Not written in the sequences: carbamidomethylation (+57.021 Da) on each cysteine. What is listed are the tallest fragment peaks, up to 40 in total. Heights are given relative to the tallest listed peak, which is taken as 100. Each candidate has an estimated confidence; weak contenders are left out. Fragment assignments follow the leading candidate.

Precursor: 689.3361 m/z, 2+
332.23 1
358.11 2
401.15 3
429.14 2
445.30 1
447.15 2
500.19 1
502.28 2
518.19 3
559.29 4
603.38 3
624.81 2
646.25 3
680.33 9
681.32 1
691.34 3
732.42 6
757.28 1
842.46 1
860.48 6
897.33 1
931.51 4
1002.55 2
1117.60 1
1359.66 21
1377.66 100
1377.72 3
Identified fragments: 332.23 is y3 +GKK, 445.30 is y4 +L, 603.38 is y6 +SA, 732.42 is y7 +E, 860.48 is y8 +Q, 931.51 is y9 +A, 1002.55 is y10 +A, 1117.60 is y11 +D, 559.29 is y11^2, 624.81 is y12^2 +M, 447.15 is b4, 518.19 is b5 +A, 646.25 is b6 +Q, 842.46 is y8-18, 358.11 is b3-18, 429.14 is b4-18, 500.19 is b5-18, 757.28 is b7-18, 680.33 is parent-18^2, 1377.66 is parent
Sequence: EMDAAQESALGKK [secure]
Modifications: none
Formula: C56H96N16O22S
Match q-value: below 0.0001
Observed mass: 1376.658 Da
Order taken from the database: S8-A9, G11-K13

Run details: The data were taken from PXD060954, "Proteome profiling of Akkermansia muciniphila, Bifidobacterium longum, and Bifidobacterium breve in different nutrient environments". Organism of origin: Akkermansia muciniphila ATCC BAA-835. The sample: strain: ATCC BAA-835; treatment: monoculture; medium: BHI base medium; material: cell pellet; time: 24 h. The proteins were cleaved with trypsin. The instrument in this experiment was timsTOF Pro.